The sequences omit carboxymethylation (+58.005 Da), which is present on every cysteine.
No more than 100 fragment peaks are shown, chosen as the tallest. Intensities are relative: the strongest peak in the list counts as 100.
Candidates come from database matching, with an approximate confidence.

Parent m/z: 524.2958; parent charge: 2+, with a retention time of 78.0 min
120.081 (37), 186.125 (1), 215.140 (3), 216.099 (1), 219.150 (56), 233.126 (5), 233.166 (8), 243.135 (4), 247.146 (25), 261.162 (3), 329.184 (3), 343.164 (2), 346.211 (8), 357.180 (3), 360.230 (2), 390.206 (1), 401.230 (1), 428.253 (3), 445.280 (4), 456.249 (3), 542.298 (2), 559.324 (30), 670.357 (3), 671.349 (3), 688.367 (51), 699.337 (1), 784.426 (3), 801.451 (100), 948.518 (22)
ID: VFLENGQIK - 99%
Molecular formula: C48H78N12O14
Intensity explained: 93%
Cleavages seen: 5 of 8
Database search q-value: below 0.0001
Interpreted peaks:
mz,ion
120.081,immonium F
215.140,int LE-CO
219.150,a2
233.166,int FL-CO
243.135,int LE
247.146,b2
261.162,int FL
357.180,int LEN
360.230,b3
390.206,int FLE
401.230,y7²⁺
428.253,y4-NH3
445.280,y4
542.298,y5-NH3
559.324,y5
670.357,y6-H2O
688.367,y6
784.426,y7-NH3
801.451,y7
948.518,y8

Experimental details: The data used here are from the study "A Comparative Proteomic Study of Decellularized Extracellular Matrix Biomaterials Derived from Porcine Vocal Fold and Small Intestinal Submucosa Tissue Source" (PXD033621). Species of origin: Sus scrofa. Sample conditions: material: vocal fold; treatment: decellularized. Digestion enzyme: trypsin. These spectra were measured on Orbitrap Fusion.